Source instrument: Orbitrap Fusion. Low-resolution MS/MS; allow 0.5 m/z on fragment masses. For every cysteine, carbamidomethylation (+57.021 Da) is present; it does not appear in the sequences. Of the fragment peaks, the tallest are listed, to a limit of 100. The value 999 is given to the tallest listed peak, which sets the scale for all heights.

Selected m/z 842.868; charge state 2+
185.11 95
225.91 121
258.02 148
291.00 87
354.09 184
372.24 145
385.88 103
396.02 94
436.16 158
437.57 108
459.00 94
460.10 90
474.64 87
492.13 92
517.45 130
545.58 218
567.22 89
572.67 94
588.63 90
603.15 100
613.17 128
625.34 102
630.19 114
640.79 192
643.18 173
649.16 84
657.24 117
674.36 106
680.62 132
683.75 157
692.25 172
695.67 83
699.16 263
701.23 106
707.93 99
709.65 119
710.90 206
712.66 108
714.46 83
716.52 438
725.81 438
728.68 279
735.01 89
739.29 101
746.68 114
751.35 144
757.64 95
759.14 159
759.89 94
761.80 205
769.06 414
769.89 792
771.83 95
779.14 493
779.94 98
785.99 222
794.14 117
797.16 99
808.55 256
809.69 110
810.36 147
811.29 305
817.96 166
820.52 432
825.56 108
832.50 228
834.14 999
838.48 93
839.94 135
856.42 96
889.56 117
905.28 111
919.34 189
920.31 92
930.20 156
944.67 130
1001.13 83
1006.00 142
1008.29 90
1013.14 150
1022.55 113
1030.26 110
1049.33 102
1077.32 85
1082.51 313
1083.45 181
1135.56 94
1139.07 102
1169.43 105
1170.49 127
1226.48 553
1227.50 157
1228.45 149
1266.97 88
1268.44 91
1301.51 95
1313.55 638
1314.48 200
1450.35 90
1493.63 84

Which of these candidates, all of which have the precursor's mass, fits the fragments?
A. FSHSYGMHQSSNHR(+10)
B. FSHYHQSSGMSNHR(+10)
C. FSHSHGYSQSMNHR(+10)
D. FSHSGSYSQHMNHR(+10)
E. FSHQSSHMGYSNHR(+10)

Select D (FSHSGSYSQHMNHR(+10)). Ion types: b and y; matched: 14 for A, 11 for B, 13 for C, 18 for D and 12 for E.

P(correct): 99%
Matched peaks: parent-H2O++ at 834.14, y11+ at 1313.55, y10+ at 1226.48, y12++ at 725.81, y8+ at 1082.51, y6+ at 832.50, y11+ iso1 at 1314.48, y7+ at 919.34, b3-H2O+ at 354.09, y8+ iso1 at 1083.45, y3+ at 436.16, y10+ iso1 at 1227.50, b3+ at 372.24, y11++ at 657.24, y9+ at 1169.43, b6+ at 603.15, y1+ at 185.11, y7+ iso1 at 920.31, y4+ at 567.22